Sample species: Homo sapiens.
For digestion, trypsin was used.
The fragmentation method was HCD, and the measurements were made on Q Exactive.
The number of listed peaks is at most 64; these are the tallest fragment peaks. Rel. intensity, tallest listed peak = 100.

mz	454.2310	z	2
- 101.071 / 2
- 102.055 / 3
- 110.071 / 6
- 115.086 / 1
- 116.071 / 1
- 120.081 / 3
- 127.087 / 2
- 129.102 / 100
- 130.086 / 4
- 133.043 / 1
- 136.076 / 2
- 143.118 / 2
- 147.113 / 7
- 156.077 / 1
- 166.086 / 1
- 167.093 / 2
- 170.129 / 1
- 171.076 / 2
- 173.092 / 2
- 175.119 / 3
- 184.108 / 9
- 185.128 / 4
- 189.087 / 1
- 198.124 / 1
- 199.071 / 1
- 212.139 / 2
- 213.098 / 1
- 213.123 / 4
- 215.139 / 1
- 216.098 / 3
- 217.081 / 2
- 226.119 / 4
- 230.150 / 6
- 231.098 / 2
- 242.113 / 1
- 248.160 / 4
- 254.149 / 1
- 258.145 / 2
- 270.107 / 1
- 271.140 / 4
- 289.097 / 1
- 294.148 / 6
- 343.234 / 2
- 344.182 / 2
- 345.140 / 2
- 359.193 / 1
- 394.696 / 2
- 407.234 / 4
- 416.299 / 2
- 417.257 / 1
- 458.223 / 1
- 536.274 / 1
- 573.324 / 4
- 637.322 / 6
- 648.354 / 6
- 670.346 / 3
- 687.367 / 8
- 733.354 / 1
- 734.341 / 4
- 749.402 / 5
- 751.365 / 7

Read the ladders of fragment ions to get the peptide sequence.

The precursor sits at m/z 454.2310 with charge 2+, so the neutral mass is 906.447 Da.

y-ion ladder, read starting at the C-terminus, from H2O plus a proton (19.018):
y1 147.113: +128.095 = K
y2 294.148: +147.035 = M(+15.99)
y3 407.234: +113.086 = L/I
y4 536.274: +129.040 = E
y5 637.322: +101.048 = T
y6 751.365: +114.043 = N
Last y -> MH+ (whole peptide): 156.09 = V with the terminal +57.02

[Carbamidomethyl]-VNTELM[Oxidation]K, calculated mass 906.448 Da, is the peptide that was matched. Telling L from I takes more than these masses.

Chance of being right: 90%
Peak labels:
imm. E: 102.055
a1: 129.102
y1-NH3: 130.086
y1: 147.113
int. NT: 216.098
y2-CH4SO: 230.150
int. TE: 231.098
b2: 271.140
y2: 294.148
y3-CH4SO: 343.234
int. TEL: 344.182
int. NTE: 345.140
y3: 407.234
int. NTEL: 458.223
y4: 536.274
y5-CH4SO: 573.324
y5: 637.322
y6-CH4SO: 687.367
y6-H2O: 733.354
y6-NH3: 734.341
y6: 751.365